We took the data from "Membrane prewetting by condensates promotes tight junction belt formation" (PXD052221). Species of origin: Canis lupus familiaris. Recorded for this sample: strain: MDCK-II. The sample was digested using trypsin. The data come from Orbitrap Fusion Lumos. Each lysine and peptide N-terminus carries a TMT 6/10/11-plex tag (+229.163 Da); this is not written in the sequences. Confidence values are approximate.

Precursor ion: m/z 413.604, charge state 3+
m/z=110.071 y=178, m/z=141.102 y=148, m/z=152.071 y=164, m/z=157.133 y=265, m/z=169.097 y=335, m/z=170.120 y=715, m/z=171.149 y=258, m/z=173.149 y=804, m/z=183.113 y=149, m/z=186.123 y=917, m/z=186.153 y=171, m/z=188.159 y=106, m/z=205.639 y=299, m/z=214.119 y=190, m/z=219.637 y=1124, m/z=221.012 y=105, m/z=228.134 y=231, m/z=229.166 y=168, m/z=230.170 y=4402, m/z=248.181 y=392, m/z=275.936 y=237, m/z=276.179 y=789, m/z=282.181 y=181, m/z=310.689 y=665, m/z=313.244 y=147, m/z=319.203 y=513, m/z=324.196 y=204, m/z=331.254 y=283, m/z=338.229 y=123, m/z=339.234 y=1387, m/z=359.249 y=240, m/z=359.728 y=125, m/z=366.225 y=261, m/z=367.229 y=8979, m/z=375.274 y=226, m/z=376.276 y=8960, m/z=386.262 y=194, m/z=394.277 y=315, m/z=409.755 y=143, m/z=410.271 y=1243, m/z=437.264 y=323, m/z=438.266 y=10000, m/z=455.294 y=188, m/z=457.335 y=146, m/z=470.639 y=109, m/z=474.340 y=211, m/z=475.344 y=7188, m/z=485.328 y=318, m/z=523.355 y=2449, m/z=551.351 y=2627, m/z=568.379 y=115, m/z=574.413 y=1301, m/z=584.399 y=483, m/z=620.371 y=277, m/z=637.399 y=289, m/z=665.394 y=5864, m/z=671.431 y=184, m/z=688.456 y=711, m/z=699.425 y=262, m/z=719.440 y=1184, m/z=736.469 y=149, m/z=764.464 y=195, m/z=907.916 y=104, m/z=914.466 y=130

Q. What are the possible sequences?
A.
1. HALNVVK, probability 0.99

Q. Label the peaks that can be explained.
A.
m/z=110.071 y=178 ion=imm H, m/z=141.102 y=148 ion=?, m/z=152.071 y=164 ion=?, m/z=157.133 y=265 ion=?, m/z=169.097 y=335 ion=?, m/z=170.120 y=715 ion=?, m/z=171.149 y=258 ion=?, m/z=173.149 y=804 ion=?, m/z=183.113 y=149 ion=?, m/z=186.123 y=917 ion=NV-28 internal, m/z=186.153 y=171 ion=?, m/z=188.159 y=106 ion=?, m/z=205.639 y=299 ion=?, m/z=214.119 y=190 ion=NV internal, m/z=219.637 y=1124 ion=b2(2+), m/z=221.012 y=105 ion=?, m/z=228.134 y=231 ion=LN internal, m/z=229.166 y=168 ion=?, m/z=230.170 y=4402 ion=tag ion, m/z=248.181 y=392 ion=?, m/z=275.936 y=237 ion=?, m/z=276.179 y=789 ion=b3(2+), m/z=282.181 y=181 ion=?, m/z=310.689 y=665 ion=?, m/z=313.244 y=147 ion=?, m/z=319.203 y=513 ion=?, m/z=324.196 y=204 ion=b4-18(2+), m/z=331.254 y=283 ion=?, m/z=338.229 y=123 ion=?, m/z=339.234 y=1387 ion=a1, m/z=359.249 y=240 ion=y1-17, m/z=359.728 y=125 ion=?, m/z=366.225 y=261 ion=?, m/z=367.229 y=8979 ion=b1, m/z=375.274 y=226 ion=?, m/z=376.276 y=8960 ion=y1, m/z=386.262 y=194 ion=?, m/z=394.277 y=315 ion=?, m/z=409.755 y=143 ion=?, m/z=410.271 y=1243 ion=a2, m/z=437.264 y=323 ion=?, m/z=438.266 y=10000 ion=b2, m/z=455.294 y=188 ion=?, m/z=457.335 y=146 ion=y2-18, m/z=470.639 y=109 ion=?, m/z=474.340 y=211 ion=?, m/z=475.344 y=7188 ion=y2, m/z=485.328 y=318 ion=?, m/z=523.355 y=2449 ion=a3, m/z=551.351 y=2627 ion=b3, m/z=568.379 y=115 ion=?, m/z=574.413 y=1301 ion=y3, m/z=584.399 y=483 ion=?, m/z=620.371 y=277 ion=?, m/z=637.399 y=289 ion=a4, m/z=665.394 y=5864 ion=b4, m/z=671.431 y=184 ion=y4-17, m/z=688.456 y=711 ion=y4, m/z=699.425 y=262 ion=?, m/z=719.440 y=1184 ion=?, m/z=736.469 y=149 ion=a5, m/z=764.464 y=195 ion=b5, m/z=907.916 y=104 ion=?, m/z=914.466 y=130 ion=?